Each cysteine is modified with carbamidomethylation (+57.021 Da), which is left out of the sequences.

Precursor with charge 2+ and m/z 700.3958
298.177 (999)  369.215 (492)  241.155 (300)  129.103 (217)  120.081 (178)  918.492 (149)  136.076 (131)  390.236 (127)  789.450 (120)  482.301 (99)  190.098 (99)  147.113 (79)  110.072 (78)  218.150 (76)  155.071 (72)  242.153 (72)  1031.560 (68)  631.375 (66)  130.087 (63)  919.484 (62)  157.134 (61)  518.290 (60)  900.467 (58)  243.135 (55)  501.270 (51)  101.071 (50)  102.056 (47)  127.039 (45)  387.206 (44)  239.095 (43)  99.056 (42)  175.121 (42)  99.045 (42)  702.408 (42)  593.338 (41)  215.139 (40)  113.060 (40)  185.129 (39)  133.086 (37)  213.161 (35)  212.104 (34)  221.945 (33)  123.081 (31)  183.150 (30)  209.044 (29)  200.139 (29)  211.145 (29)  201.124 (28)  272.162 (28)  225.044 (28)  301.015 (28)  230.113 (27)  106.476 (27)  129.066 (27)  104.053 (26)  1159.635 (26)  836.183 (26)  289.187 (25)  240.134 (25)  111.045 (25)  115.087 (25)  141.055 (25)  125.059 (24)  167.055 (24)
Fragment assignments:
147.11	y1
218.15	y2
289.19	y3
390.24	y4
518.29	y5
631.38	y6
789.45	y8
918.49	y9
1159.64	y12
241.16	b2
298.18	b3
369.22	b4
482.30	b5
129.10	y1-H2O
130.09	y1-NH3
200.14	y2-H2O
201.12	y2-NH3
272.16	y3-NH3
501.27	y5-NH3
213.16	a2
129.07	GA internal
157.13	AI-CO internal
185.13	AI internal
212.10	QT-H2O internal
215.14	IE-CO internal
230.11	QT internal
242.15	LQ internal
243.14	IE internal
101.07	Imm-Q
102.06	Imm-E
Best match: (fo)-VIGAIESALQTAAK
Probability correct: 90%
PTMs: formylation on the N-terminus
Formula: C61H106N16O21
Calculated monoisotopic mass: 1398.7718 Da
Intensity explained: 69%
Backbone bonds with an ion: 11 of 13
Taxon: Nitrospira moscoviensis
Measured neutral mass: 1398.777 Da
Order taken from the database: V1-I2, S7-A8

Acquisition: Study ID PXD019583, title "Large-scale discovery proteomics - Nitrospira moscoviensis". This one is from Nitrospira moscoviensis. The sample: strain: M-1; genome: NZ_CP011801.1; material: cells; medium: NOB mineral salts medium with nitrite; setting: membrane bioreactor, steady state; extract: membrane protein fraction (DDM solubilised). Digestion protease: trypsin. Spectra were acquired on Q Exactive.